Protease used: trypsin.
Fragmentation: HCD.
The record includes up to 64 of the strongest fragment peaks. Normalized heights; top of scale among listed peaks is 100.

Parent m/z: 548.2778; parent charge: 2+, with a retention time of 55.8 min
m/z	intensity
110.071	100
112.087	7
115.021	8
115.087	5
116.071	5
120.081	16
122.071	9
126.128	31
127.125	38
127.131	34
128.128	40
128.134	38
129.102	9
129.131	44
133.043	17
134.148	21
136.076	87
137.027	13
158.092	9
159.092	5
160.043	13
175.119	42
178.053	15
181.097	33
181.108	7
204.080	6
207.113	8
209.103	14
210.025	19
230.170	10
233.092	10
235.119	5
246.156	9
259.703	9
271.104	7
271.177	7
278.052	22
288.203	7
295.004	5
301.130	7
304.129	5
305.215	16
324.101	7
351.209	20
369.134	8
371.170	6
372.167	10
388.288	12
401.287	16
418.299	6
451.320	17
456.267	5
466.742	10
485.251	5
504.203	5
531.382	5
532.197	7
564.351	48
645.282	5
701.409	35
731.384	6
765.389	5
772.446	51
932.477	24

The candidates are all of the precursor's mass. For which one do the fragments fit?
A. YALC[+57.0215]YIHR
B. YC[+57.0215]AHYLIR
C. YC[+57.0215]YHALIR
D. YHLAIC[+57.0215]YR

B - YC[+57.0215]AHYLIR. Series b and y, matched ions: 3 for A, 11 for B, 7 for C and 5 for D.

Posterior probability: 90%
Peak identities: 110.071 is imm H; 112.087 is imm R-NH3; 133.043 is imm C(cam); 136.076 is imm Y; 158.092 is y1-NH3+; 175.119 is y1+; 181.108 is internal AH-CO; 209.103 is internal AH; 271.177 is y2-NH3+; 288.203 is y2+; 301.130 is internal HY; 324.101 is b2+; 351.209 is y5++; 369.134 is internal C[+57.0215]AH; 372.167 is internal AHY; 401.287 is y3+; 466.742 is y7++; 485.251 is internal AHYL; 504.203 is a4+; 532.197 is b4+; 564.351 is y4+; 701.409 is y5+; 772.446 is y6+; 932.477 is y7+